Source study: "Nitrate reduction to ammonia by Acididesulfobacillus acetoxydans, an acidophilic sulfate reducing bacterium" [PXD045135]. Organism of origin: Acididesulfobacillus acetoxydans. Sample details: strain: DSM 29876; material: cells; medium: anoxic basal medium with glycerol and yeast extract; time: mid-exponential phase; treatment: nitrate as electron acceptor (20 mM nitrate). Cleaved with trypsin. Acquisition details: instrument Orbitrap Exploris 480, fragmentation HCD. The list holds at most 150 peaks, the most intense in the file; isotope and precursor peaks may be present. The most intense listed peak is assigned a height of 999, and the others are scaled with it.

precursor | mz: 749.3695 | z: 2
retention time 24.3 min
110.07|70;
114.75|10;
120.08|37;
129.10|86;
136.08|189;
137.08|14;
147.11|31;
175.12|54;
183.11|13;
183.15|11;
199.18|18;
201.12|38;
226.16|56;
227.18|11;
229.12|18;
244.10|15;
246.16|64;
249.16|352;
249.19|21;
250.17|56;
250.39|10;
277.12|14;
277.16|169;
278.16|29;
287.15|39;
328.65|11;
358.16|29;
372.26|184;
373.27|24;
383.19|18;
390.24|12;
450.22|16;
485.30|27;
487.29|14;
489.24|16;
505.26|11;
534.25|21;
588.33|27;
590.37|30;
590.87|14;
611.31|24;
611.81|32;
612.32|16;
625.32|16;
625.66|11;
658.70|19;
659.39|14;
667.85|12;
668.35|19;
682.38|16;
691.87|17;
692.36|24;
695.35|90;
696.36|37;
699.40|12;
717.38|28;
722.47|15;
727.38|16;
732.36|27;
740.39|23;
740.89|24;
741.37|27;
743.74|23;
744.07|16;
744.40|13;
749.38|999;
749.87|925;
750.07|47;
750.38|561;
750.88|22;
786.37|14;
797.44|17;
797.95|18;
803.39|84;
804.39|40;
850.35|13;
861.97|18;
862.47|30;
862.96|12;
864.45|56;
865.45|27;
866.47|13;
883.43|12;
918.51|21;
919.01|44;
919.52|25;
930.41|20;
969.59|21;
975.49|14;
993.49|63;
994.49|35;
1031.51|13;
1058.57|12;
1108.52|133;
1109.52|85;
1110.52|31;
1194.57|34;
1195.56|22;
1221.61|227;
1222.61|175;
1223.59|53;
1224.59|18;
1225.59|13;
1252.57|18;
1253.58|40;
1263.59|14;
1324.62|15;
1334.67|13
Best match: FRYLDQWNEAR [0.99]
Modifications: none
Molecular formula: C68H96N20O19
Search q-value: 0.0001
Protein: DegT/DnrJ/EryC1/StrS aminotransferase family (DEACI_0259, A0A8S0VVJ4)
Neutral mass: 1496.724 Da
Peak assignments:
y(1)+	175.12
y(2)+	246.16
y(4)+	489.24
y(6)+	803.39
y(8)+	1031.51
y(9)+	1194.57
b(5)+	695.35
b(7)++	505.26
b(9)+	1252.57
b(2)-NH3+	287.15
b(3)-NH3+	450.22
a(9)+	1224.59
immonium F	120.08
immonium Y	136.08
immonium Y isotope	137.08
b(5)+ isotope	696.36
y(6)+ isotope	804.39
y(9)+ isotope	1195.56
a(9)+ isotope	1225.59
Probably mixed in: YILDEFETDPKK (2+), giving y(1)+ 147.11, b(2)+ 277.16, y(3)+ 372.26, y(4)+ 487.29, y(6)+ 717.38, y(7)+ 864.45, y(8)+ 993.49, y(9)+ 1108.52, y(10)+ 1221.61